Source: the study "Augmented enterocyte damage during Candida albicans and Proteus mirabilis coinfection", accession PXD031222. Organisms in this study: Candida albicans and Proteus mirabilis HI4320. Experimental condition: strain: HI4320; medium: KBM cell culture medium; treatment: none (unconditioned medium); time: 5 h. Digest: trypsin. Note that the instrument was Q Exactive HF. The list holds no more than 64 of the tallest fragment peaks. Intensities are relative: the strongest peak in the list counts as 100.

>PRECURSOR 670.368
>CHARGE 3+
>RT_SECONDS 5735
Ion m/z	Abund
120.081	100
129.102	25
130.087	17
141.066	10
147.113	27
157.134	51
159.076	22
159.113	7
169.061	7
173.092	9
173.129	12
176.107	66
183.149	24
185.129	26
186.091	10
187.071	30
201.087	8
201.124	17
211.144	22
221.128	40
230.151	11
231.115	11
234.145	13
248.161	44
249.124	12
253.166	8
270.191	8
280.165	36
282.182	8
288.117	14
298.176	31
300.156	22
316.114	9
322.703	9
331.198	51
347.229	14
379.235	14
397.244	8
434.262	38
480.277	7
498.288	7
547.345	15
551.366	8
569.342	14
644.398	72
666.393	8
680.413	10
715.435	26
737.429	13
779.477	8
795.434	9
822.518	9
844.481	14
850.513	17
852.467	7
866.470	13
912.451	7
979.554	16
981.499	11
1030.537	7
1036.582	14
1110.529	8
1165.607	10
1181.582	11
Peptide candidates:
* LADIRPLAEGEEAPLSVTK	99%
Modifications: none | Source protein: Valine--tRNA ligase (valS, B4F2M9) | Protein positions: 861-879
Peak labels: y1-H2O at 129.102, y1-NH3 at 130.087, y1 at 147.113, a2 at 157.134, b2 at 185.129, y2-H2O at 230.151, y2 at 248.161, int(PLS-H2O) at 280.165, int(PLA) at 282.182, int(PLS) at 298.176, b3 at 300.156, int(EGE) at 316.114, y6++ at 322.703, y3 at 347.229, int(PLSV) at 397.244, y4 at 434.262, int(PLSVT) at 498.288, y5 at 547.345, b5 at 569.342, y6 at 644.398, b6 at 666.393, y7 at 715.435, b7 at 779.477, a8 at 822.518, y8 at 844.481, b8 at 850.513, b9 at 979.554, y10 at 1030.537, b10 at 1036.582